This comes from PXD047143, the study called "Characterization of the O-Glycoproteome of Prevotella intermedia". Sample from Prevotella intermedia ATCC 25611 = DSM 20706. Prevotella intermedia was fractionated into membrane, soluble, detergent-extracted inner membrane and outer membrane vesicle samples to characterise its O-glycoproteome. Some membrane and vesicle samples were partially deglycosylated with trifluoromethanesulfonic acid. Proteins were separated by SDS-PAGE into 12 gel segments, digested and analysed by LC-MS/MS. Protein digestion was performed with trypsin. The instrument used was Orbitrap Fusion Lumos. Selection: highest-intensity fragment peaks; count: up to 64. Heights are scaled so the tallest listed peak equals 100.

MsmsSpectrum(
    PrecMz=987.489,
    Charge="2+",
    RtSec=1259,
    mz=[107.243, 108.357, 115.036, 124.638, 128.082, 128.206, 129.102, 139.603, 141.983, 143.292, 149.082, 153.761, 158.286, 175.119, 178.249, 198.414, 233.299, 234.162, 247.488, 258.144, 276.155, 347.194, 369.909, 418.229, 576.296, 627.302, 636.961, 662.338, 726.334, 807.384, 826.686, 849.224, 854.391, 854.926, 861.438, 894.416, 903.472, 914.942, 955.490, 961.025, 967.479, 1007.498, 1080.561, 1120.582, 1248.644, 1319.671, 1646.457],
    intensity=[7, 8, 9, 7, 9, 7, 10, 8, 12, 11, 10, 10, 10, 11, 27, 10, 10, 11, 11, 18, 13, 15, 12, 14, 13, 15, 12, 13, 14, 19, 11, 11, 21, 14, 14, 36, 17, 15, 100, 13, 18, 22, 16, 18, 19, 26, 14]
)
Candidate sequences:
* GKQM(ox)GHAGAIISSGSGTAAEK	0.99
Modified residues: oxidation on M4
Calculated monoisotopic mass: 1972.9636 Da
Intensity explained: 57%
Bond coverage: 10 of 20
From protein: Succinate--CoA ligase [ADP-forming] subunit alpha (sucD, A0A0H5B3L8)
Protein's organism: Prevotella intermedia
Precursor neutral mass: 1972.963 Da
Fragment ions: 129.102 is y1-H2O, 258.144 is y2-H2O, 276.155 is y2, 347.194 is y3, 418.229 is y4, 576.296 is y6, 662.338 is b7-CH4SO, 726.334 is b7, 807.384 is y9, 854.391 is b9, 894.416 is y10, 903.472 is b10-CH4SO, 955.490 is precursor-CH4SO(2+), 967.479 is b10, 1007.498 is y11, 1080.561 is b11, 1120.582 is y12, 1248.644 is y14, 1319.671 is y15